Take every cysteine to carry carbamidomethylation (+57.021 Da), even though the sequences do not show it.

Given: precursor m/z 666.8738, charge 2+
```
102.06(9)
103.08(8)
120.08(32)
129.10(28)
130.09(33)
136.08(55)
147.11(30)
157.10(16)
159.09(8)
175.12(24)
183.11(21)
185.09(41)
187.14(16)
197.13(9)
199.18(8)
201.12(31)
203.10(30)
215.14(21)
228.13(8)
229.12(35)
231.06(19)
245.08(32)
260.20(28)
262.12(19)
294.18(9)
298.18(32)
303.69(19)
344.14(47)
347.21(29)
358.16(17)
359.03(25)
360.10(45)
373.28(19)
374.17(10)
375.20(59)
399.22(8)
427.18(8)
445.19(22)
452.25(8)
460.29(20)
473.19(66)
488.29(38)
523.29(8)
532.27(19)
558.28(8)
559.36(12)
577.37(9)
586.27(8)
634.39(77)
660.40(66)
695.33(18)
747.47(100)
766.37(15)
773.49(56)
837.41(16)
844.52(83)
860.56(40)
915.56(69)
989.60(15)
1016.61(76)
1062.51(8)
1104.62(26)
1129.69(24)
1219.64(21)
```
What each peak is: y1 +K 147.11, y2 +I 260.20, y3 +I 373.28, y5 +GF 577.37, y6 +G 634.39, y7 +I 747.47, y8 +I 860.56, y9 +E 989.60, y10 +D 1104.62, b2 +ID 229.12, b3 +D 344.14, b4 +E 473.19, b5 +I 586.27, y1-H2O 129.10, y1-NH3 130.09, a2 201.12, a4 445.19, a5 558.28, int IGG 228.13, int GGF 262.12, int DEI 358.16, int DDE 360.10, int IGGF 375.20, E immonium 102.06, F immonium 120.08
Best hit: IDDEIIGGFIIK
Reliability: 99%
PTMs: none
Chemical formula: C62H101N13O19
Precursor mass error: -0.5 ppm
Cleavages seen: 9 of 11
Likely interfering peptide: TTLTAAITTVLAR [z=2] - y1 175.12, b2 203.10, y6 660.40, y7 773.49, y8 844.52, y9 915.56, y10 1016.61, y11 1129.69

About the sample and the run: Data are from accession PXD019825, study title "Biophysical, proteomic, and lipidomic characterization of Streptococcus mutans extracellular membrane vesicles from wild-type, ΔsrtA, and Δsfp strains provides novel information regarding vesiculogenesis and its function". Sample origin: Streptococcus mutans serotype C. Sample conditions: material: cytoplasmic membrane; medium: Terleckyj defined medium; genotype: srtA deletion. Cleavage enzyme: trypsin. Spectra were acquired on Q Exactive HF.